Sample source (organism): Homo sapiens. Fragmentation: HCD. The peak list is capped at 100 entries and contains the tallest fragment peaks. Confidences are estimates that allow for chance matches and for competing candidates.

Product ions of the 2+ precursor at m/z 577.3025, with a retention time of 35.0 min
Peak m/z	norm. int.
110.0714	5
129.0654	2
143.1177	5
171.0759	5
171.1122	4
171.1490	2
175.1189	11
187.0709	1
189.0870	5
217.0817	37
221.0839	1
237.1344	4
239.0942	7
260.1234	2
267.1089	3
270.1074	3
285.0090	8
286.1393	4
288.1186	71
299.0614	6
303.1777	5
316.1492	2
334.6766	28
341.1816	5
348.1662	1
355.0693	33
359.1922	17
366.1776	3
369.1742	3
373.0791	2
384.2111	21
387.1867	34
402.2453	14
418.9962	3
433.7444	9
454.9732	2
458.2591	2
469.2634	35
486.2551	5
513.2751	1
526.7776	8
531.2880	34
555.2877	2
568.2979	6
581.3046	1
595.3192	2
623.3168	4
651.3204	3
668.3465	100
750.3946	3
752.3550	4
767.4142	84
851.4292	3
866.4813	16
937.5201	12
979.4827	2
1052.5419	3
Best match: TDAVVHEVQR
Probability correct: 0.99
Alternative assignments: none found
PTMs: none | Molecular formula: C48H80N16O17 | Monoisotopic mass: 1152.5887 Da | Share of listed intensity explained: 88% | Cleavages seen: 9 of 9 | Neutral mass: 1152.590 Da | Residues whose order the peaks leave open: none
Marked peaks: 110.07 [Imm-H], 143.12 [internal AV-CO], 171.11 [internal AV], 175.12 [y_1], 187.07 [internal DA], 189.09 [a_2], 217.08 [b_2], 237.13 [internal VH], 260.12 [a_3], 267.11 [internal HE], 270.11 [b_3-H2O], 286.14 [internal DAV], 288.12 [b_3], 303.18 [y_2], 334.68 [y_5 2+], 348.17 [internal VHE-H2O], 359.19 [a_4], 366.18 [internal VHE], 369.17 [b_4-H2O], 384.21 [y_6 2+], 387.19 [b_4], 402.25 [y_3], 433.74 [y_7 2+], 458.26 [a_5], 469.26 [y_8 2+], 486.26 [b_5], 513.28 [y_4-H2O], 526.78 [y_9 2+], 531.29 [y_4], 568.30 [prec-H2O 2+], 595.32 [a_6], 623.32 [b_6], 651.32 [y_5-NH3], 668.35 [y_5], 750.39 [y_6-NH3], 752.36 [b_7], 767.41 [y_6], 851.43 [b_8], 866.48 [y_7], 937.52 [y_8], 979.48 [b_9], 1052.54 [y_9]